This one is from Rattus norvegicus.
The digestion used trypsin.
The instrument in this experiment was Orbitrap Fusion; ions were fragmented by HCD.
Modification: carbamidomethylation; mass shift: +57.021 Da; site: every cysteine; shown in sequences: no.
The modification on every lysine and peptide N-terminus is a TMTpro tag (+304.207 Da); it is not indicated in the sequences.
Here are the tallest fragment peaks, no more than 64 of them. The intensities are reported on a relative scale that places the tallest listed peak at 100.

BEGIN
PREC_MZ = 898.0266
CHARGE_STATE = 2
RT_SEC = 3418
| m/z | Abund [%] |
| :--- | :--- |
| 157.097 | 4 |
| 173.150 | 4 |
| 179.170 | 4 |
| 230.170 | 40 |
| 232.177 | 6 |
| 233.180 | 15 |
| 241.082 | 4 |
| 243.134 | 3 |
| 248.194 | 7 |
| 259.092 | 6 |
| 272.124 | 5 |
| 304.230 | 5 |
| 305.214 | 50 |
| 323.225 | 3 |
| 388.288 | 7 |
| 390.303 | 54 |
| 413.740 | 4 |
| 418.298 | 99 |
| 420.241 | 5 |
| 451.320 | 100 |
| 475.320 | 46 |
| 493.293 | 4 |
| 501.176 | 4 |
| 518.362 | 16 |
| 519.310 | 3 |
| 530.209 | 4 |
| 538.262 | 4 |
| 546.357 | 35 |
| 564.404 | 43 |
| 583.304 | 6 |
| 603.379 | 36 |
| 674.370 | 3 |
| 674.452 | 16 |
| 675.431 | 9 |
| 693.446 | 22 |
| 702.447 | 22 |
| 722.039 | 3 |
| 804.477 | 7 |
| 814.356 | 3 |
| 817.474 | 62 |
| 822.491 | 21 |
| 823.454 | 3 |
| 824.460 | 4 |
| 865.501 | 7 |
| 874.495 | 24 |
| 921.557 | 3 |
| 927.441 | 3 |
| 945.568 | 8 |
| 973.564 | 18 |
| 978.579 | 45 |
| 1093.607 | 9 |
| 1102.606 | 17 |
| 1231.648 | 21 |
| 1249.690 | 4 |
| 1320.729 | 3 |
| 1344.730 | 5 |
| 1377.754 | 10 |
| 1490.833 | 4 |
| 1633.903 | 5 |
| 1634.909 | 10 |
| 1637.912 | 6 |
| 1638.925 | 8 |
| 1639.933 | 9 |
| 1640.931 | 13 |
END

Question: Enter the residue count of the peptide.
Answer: Its length is 12 residues.

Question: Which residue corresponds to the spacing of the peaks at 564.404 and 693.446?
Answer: The gap comes to 129.042. The residue that fits is glutamate (E), residue mass 129.043.

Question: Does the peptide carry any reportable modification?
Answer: No, none to report.

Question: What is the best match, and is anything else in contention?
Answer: LGAGVDGVEEIK
Certainty: 99%

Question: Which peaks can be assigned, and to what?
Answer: 157.097: internal-GV; 241.082: internal-EE-H2O; 243.134: internal-EI; 259.092: internal-EE; 272.124: internal-GVD; 305.214: whole tag; 390.303: a1; 418.298: b1; 451.320: y1; 475.320: b2; 518.362: a3; 546.357: b3; 564.404: y2; 603.379: b4; 674.452: a5; 675.431: y3-H2O; 693.446: y3; 702.447: b5; 804.477: y4-H2O; 817.474: b6; 822.491: y4; 874.495: b7; 921.557: y5; 945.568: a8; 973.564: b8; 978.579: y6; 1093.607: y7; 1102.606: b9; 1231.648: b10; 1249.690: y9; 1320.729: y10; 1344.730: b11; 1377.754: y11

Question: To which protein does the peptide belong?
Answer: Ribosomal protein S6 kinase (Rps6ka2, A0A8I6AWJ2), residues 331 to 342.

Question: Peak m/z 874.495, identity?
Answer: That peak, m/z 874.495, is b7: the first 7 residues (LGAGVDG), charge 1+.